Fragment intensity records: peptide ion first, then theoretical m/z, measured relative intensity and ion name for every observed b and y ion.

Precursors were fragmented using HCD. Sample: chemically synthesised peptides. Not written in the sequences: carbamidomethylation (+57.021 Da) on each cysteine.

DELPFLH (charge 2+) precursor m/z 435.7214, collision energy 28
156.077 ... 45 <y1>
245.077 ... 100 <b2>
257.145 ... 16 <y4^2+>
269.161 ... 29 <y2>
313.687 ... 5 <y5^2+>
358.161 ... 4 <b3>
416.229 ... 10 <y3>
513.282 ... 86 <y4>
626.366 ... 25 <y5>

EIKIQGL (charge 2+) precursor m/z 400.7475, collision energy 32
132.102 ... 100 <y1>
189.123 ... 76 <y2>
242.660 ... 2 <b4^2+>
243.134 ... 7 <b2>
317.182 ... 5 <y3>
335.200 ... 1 <b6^2+>
371.229 ... 72 <b3>
484.313 ... 62 <b4>
558.361 ... 2 <y5>
612.372 ... 8 <b5>
669.393 ... 11 <b6>

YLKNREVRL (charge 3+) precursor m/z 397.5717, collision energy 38
387.271 ... 15 <y3>
393.733 ... 10 <y6^2+>
457.780 ... 100 <y7^2+>
514.322 ... 23 <y8^2+>
516.314 ... 5 <y4>

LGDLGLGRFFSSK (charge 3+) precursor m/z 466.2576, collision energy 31
147.113 ... 13 <y1>
171.113 ... 14 <b2>
234.145 ... 13 <y2>
286.140 ... 24 <b3>
321.177 ... 10 <y3>
414.722 ... 3 <y7^2+>
456.245 ... 2 <b5>
468.245 ... 5 <y4>
471.264 ... 8 <y8^2+>
499.775 ... 39 <y9^2+>
556.317 ... 55 <y10^2+>
613.830 ... 27 <y11^2+>
615.314 ... 3 <y5>
642.341 ... 100 <y12^2+>
771.415 ... 2 <y6>
828.436 ... 22 <y7>
941.520 ... 8 <y8>
998.542 ... 28 <y9>
1111.626 ... 2 <y10>

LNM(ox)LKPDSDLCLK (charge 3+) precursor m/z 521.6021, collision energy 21
147.113 ... 2 <y1>
228.134 ... 28 <b2>
308.678 ... 3 <b5^2+>
368.189 ... 2 <y6^2+>
375.170 ... 10 <b3>
414.718 ... 5 <b7^2+>
420.228 ... 3 <y3>
458.234 ... 1 <b8^2+>
474.229 ... 31 <y8^2+>
488.254 ... 6 <b4>
515.747 ... 6 <b9^2+>
533.312 ... 8 <y4>
538.276 ... 18 <y9^2+>
594.818 ... 27 <y10^2+>
616.349 ... 3 <b5>
648.339 ... 3 <y5>
668.336 ... 100 <y11^2+>
725.357 ... 80 <y12^2+>
735.371 ... 5 <y6>
850.398 ... 1 <y7>
947.450 ... 9 <y8>

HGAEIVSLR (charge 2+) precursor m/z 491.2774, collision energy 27
175.119 ... 14 <y1>
195.088 ... 35 <b2>
266.125 ... 9 <b3>
304.164 ... 4 <b6^2+>
375.235 ... 6 <y3>
395.167 ... 10 <b4>
474.303 ... 9 <y4>
508.251 ... 7 <b5>
587.388 ... 14 <y5>
607.320 ... 5 <b6>
694.352 ... 3 <b7>
716.430 ... 20 <y6>
787.467 ... 38 <y7>
807.436 ... 2 <b8>
844.489 ... 100 <y8>

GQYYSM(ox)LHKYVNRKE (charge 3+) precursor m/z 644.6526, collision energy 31
148.060 ... 22 <y1>
186.087 ... 96 <b2>
276.155 ... 2 <y2>
349.151 ... 17 <b3>
404.719 ... 2 <y6^2+>
432.257 ... 2 <y3>
468.767 ... 9 <y7^2+>
537.296 ... 8 <y8^2+>
546.299 ... 7 <y4>
593.838 ... 5 <y9^2+>
667.356 ... 7 <y10^2+>
710.872 ... 50 <y11^2+>
792.404 ... 68 <y12^2+>
808.431 ... 17 <y6>
873.935 ... 100 <y13^2+>
936.526 ... 8 <y7>
1073.585 ... 4 <y8>
1186.669 ... 2 <y9>

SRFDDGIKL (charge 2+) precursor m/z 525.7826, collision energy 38
132.102 ... 6 <y1>
244.140 ... 6 <b2>
260.197 ... 31 <y2>
391.209 ... 2 <b3>
430.302 ... 2 <y4>
506.236 ... 24 <b4>
621.263 ... 62 <b5>
678.284 ... 100 <b6>
791.368 ... 44 <b7>
919.463 ... 5 <b8>

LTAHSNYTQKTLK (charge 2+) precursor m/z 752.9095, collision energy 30
147.113 ... 26 <y1>
260.197 ... 28 <y2>
361.245 ... 43 <y3>
423.235 ... 31 <b4>
489.340 ... 21 <y4>
510.267 ... 21 <b5>
610.325 ... 92 <y10^2+>
623.315 ... 38 <b11^2+>
624.310 ... 15 <b6>
645.844 ... 85 <y11^2+>
679.857 ... 25 <b12^2+>
696.367 ... 46 <y12^2+>
718.446 ... 25 <y6>
881.509 ... 13 <y7>
888.421 ... 15 <b8>
995.552 ... 46 <y8>
1016.480 ... 21 <b9>
1082.584 ... 100 <y9>
1144.575 ... 25 <b10>
1219.643 ... 28 <y10>
1290.680 ... 23 <y11>

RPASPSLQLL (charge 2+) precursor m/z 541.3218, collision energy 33
132.102 ... 9 <y1>
245.186 ... 23 <y2>
254.161 ... 1 <b2>
298.661 ... 2 <b6^2+>
325.198 ... 2 <b3>
355.203 ... 6 <b7^2+>
412.230 ... 8 <b4>
419.233 ... 12 <b8^2+>
475.775 ... 5 <b9^2+>
596.315 ... 44 <b6>
709.399 ... 40 <b7>
837.458 ... 100 <b8>
950.542 ... 8 <b9>

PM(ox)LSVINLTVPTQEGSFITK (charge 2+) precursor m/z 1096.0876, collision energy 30
147.113 ... 2 <y1>
245.095 ... 49 <b2>
248.160 ... 8 <y2>
358.180 ... 33 <b3>
361.245 ... 6 <y3>
445.212 ... 19 <b4>
508.313 ... 5 <y4>
544.280 ... 17 <b5>
652.366 ... 10 <y6>
657.364 ... 16 <b6>
771.407 ... 9 <b7>
781.409 ... 8 <y7>
884.491 ... 13 <b8>
909.468 ... 2 <y8>
985.539 ... 2 <b9>
1010.515 ... 4 <y9>
1084.607 ... 5 <b10>
1107.568 ... 100 <y10>
1206.636 ... 18 <y11>
1307.684 ... 26 <y12>
1420.768 ... 9 <y13>
1534.811 ... 13 <y14>
1647.895 ... 9 <y15>